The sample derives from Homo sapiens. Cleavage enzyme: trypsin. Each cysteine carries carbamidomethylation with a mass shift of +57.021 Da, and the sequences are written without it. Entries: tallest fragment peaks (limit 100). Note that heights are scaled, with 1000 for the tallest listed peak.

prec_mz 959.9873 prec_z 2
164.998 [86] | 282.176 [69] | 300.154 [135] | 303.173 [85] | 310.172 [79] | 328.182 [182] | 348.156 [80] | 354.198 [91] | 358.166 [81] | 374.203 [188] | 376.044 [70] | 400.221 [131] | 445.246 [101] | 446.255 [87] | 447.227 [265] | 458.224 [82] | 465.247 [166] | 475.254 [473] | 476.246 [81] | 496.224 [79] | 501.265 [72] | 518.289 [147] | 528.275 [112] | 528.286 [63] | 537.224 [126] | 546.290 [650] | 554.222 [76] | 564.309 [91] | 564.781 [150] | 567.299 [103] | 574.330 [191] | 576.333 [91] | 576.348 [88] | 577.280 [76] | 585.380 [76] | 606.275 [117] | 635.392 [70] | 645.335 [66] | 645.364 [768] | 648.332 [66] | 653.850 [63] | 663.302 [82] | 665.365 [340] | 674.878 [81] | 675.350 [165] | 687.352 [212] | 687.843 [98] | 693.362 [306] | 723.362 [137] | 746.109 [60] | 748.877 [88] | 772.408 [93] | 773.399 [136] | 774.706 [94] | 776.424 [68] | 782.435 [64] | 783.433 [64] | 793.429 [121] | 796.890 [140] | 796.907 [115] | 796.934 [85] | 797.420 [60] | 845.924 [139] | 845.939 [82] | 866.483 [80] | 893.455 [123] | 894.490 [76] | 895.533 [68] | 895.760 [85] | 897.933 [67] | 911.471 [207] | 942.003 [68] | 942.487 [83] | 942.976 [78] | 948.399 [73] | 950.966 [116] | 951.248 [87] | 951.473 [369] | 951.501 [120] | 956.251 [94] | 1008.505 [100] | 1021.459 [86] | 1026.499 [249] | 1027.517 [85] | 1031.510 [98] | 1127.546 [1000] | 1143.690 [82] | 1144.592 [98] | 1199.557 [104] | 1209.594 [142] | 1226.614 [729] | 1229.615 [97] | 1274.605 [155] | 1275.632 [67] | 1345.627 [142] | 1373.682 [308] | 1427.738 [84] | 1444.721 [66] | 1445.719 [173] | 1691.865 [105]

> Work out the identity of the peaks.
  574.33 y5
  645.36 y6 +A
  782.44 y7 +H
  911.47 y8 +E
  1026.50 y9 +D
  1127.55 y10 +T
  1226.61 y11 +V
  1373.68 y12 +F
  687.35 y12++
  1444.72 y13 +A
  845.92 y15++ +VF
  328.18 b3 +EVV
  475.25 b4 +F
  546.29 b5 +A
  693.36 b6 +F
  1008.51 b9 +VTD
  1274.61 b11 +EH
  1345.63 b12 +A
  893.46 y8-H2O
  447.23 y8-H2O++
  1209.59 y11-NH3
  310.17 b3-H2O
  528.29 b5-H2O
  675.35 b6-H2O
  665.37 a6
  951.47 precursor-NH3++
  400.22 internal-QGTL
  465.25 internal-VFAF
  783.43 y7 M+1

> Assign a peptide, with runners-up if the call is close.
EVVFAFVTDEHAQGTLR, 99%

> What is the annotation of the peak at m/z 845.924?
m/z 845.924 is y15++: the last 15 residues (VFAFVTDEHAQGTLR), charge 2+.

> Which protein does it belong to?
Glucagon receptor (GCGR, P47871), residues 362 to 378.

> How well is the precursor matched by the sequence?
The deviation from the calculated m/z of 959.9865 is +0.8 ppm.

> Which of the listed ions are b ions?
b3, b4, b5, b6, b9, b11 and b12.